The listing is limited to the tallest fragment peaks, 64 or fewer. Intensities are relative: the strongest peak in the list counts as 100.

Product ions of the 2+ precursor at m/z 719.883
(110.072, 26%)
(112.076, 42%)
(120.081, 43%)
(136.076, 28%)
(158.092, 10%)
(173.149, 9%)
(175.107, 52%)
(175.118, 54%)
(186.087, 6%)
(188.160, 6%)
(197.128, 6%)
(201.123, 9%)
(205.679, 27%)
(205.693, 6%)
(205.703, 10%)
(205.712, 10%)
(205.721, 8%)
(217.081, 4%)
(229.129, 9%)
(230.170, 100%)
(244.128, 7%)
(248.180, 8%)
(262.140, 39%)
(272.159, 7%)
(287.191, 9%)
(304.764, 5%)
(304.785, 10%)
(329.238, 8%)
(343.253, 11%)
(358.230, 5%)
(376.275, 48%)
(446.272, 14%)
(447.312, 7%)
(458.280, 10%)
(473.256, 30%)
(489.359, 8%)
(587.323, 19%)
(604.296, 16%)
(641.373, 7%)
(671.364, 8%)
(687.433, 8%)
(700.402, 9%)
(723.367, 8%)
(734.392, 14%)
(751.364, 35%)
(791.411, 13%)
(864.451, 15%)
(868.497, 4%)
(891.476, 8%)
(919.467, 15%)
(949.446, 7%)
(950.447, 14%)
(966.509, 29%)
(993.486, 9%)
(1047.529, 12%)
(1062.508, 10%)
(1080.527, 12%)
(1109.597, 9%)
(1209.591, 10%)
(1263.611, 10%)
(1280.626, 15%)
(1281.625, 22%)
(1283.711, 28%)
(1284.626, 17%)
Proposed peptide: [+229.1629]-GADMFIESLAR
Match probability: 99%
Modifications: a TMT 6/10/11-plex tag on the N-terminus
Chemical formula: C60[13C]4H104N15[15N]O19S
Share of listed intensity explained: 39%
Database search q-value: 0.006
Protein match: Glycogen [starch] synthase (A0A6B9MHP7)
Protein positions: 356-366
Neutral mass: 1437.751 Da
Residues the ladder does not order: L9-A10
Matched peaks:
120.081  immonium F
158.092  y1-NH3
175.118  y1
229.129  y2-NH3
230.170  intact tag
272.159  int SLA
287.191  b1
358.230  b2
446.272  y4
473.256  b3
604.296  b4
671.364  y6-NH3
723.367  a5
751.364  b5
864.451  b6
966.509  y8
993.486  b7
1062.508  b8-H2O
1080.527  b8

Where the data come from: Sampled organism(s): Platynereis dumerilii. Sample details: material: head; time: immature; mixed in run: new moon and free-running full moon, immature heads. The peptides result from digestion with trypsin. Fragment spectra were generated by HCD and measured on Q Exactive.